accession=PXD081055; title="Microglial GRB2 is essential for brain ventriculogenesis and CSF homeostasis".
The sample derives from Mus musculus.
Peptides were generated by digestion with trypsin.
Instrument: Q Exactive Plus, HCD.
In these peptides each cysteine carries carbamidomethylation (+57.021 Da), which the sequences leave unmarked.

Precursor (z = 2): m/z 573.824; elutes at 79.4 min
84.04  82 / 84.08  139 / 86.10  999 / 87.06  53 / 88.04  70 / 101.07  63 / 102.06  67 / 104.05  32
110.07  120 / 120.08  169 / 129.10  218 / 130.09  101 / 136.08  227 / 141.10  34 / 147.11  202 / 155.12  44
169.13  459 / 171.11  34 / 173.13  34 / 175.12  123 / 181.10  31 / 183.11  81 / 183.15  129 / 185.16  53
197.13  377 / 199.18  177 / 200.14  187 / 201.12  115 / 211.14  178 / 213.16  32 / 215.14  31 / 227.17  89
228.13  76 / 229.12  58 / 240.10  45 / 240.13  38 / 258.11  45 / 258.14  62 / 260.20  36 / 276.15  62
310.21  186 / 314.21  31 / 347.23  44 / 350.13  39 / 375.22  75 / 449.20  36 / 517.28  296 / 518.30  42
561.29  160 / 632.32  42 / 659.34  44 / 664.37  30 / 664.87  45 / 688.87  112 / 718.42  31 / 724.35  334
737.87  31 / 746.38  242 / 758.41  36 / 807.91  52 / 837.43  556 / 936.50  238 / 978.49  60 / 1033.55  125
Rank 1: IPVLYGEVEK (99%)
Mods: none; Protein match: Methionine adenosyltransferase 2 subunit beta (Mat2b, Q99LB6); Protein positions: 182-191; Taxon: Mus musculus; Order not fixed by the main ion series: G6-E7
Annotation:
84.04  82 = imm(E-H2O) / 84.08  139 = imm(K-NH3) / 86.10  999 = imm(L/I) / 87.06  53 = ? / 88.04  70 = ? / 101.07  63 = ? / 102.06  67 = imm(E) / 104.05  32 = ?
110.07  120 = ? / 120.08  169 = ? / 129.10  218 = y1-H2O / 130.09  101 = y1-NH3 / 136.08  227 = imm(Y) / 141.10  34 = ? / 147.11  202 = y1 / 155.12  44 = ?
169.13  459 = internal PV-CO / 171.11  34 = ? / 173.13  34 = ? / 175.12  123 = ? / 181.10  31 = ? / 183.11  81 = ? / 183.15  129 = a2 / 185.16  53 = internal VL-CO
197.13  377 = internal PV / 199.18  177 = ? / 200.14  187 = ? / 201.12  115 = internal EV-CO / 211.14  178 = b2 / 213.16  32 = internal VL / 215.14  31 = ? / 227.17  89 = ?
228.13  76 = ? / 229.12  58 = internal EV / 240.10  45 = ? / 240.13  38 = ? / 258.11  45 = ? / 258.14  62 = y2-H2O / 260.20  36 = ? / 276.15  62 = y2
310.21  186 = b3 / 314.21  31 = ? / 347.23  44 = ? / 350.13  39 = internal YGE / 375.22  75 = y3 / 449.20  36 = internal YGEV / 517.28  296 = y9++ / 518.30  42 = ?
561.29  160 = y5 / 632.32  42 = ? / 659.34  44 = internal PVLYGE / 664.37  30 = ? / 664.87  45 = ? / 688.87  112 = ? / 718.42  31 = ? / 724.35  334 = y6
737.87  31 = ? / 746.38  242 = ? / 758.41  36 = ? / 807.91  52 = ? / 837.43  556 = y7 / 936.50  238 = y8 / 978.49  60 = ? / 1033.55  125 = y9